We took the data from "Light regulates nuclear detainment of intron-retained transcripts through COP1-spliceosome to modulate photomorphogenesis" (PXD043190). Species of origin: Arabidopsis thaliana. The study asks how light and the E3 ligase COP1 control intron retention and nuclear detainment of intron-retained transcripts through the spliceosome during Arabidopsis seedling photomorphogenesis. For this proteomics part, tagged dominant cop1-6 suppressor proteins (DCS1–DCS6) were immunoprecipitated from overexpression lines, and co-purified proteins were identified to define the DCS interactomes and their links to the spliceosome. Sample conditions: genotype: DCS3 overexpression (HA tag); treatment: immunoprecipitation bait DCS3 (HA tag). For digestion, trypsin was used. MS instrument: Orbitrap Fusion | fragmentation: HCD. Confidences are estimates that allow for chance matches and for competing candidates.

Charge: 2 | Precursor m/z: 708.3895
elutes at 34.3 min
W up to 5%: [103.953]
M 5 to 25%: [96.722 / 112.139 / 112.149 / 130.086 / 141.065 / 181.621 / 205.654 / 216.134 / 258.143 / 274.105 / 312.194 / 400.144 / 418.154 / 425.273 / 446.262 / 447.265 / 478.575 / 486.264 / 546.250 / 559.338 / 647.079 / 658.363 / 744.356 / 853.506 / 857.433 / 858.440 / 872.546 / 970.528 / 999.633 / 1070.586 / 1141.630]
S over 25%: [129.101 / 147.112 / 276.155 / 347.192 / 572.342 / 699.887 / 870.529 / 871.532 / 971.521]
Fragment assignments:
| m/z | ion |
|---|---|
| 147.112 | y1+ |
| 276.155 | y2+ |
| 347.192 | y3+ |
| 446.262 | y4+ |
| 559.338 | y5+ |
| 870.529 | y8+ |
| 274.105 | b3+ |
| 418.154 | b5+ |
| 546.250 | b6+ |
| 744.356 | b8+ |
| 857.433 | b9+ |
| 970.528 | b10+ |
| 129.101 | y1-H2O+ |
| 130.086 | y1-NH3+ |
| 258.143 | y2-H2O+ |
| 853.506 | y8-NH3+ |
| 141.065 | b2-H2O+ |
| 400.144 | b5-H2O+ |
| 699.887 | precursor-NH3++ |
| 216.134 | internal SK |
| 312.194 | internal PTI |
| 425.273 | internal PTIL |
Putative peptide: TGDGSKPTILVAEK (99%)
Modified residues: none; Elemental formula: C61H106N16O22; Precursor error: -1.6 ppm; Bonds covered: 9 of 13; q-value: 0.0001; Protein: D-3-phosphoglycerate dehydrogenase 1, chloroplastic (PGDH1, O49485); Residues: 56-69; Protein's organism: Arabidopsis thaliana; Precursor neutral mass: 1414.764 Da; Peptide ends: one end was not made by the enzyme